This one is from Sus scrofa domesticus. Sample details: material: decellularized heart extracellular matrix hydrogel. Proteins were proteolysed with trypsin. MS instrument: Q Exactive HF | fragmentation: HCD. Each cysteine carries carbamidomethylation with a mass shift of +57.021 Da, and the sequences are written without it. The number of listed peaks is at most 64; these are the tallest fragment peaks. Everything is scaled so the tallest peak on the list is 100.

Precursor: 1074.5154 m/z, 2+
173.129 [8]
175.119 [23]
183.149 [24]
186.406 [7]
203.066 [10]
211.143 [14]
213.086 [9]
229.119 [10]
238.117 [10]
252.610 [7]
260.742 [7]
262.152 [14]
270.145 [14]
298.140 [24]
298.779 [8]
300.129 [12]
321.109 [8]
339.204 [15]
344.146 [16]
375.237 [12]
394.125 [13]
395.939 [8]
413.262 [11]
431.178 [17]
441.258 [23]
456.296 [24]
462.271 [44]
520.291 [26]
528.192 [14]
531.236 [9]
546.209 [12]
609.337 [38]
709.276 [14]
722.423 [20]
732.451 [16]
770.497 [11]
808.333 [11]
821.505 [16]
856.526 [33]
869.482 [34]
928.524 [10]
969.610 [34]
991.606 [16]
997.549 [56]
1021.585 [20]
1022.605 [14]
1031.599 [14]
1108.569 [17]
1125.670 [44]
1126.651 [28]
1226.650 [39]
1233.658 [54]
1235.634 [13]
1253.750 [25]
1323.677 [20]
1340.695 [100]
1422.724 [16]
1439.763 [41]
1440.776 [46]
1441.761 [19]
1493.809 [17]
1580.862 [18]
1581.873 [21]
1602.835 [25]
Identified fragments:
y1+ +R 175.119
y2+ +S 262.152
y3+ +L 375.237
y4+ +S 462.271
y5+ +F 609.337
y6+ +L 722.423
y7+ +F 869.482
y9+ +GA 997.549
y11+ +TQ 1226.650
y12+ +N 1340.695
y13+ +V 1439.763
y14+ +Y 1602.835
b2+ +DS 203.066
b4+ +LD 431.178
b5+ +D 546.209
b6+ +Y 709.276
b7+ +V 808.333
y10-NH3+ 1108.569
y12-NH3+ 1323.677
y13-NH3+ 1422.724
b3-H2O+ 298.140
b5-H2O+ 528.192
int LD 229.119
int LDD 344.146
int DDY 394.125
y13+ 13C 1440.776
Best hit: DSLDDYVNTQGAFLFSLSR - 99%
Elemental formula: C95H142N24O33; Calculated monoisotopic mass: 2147.0171 Da; Matched intensity: 51%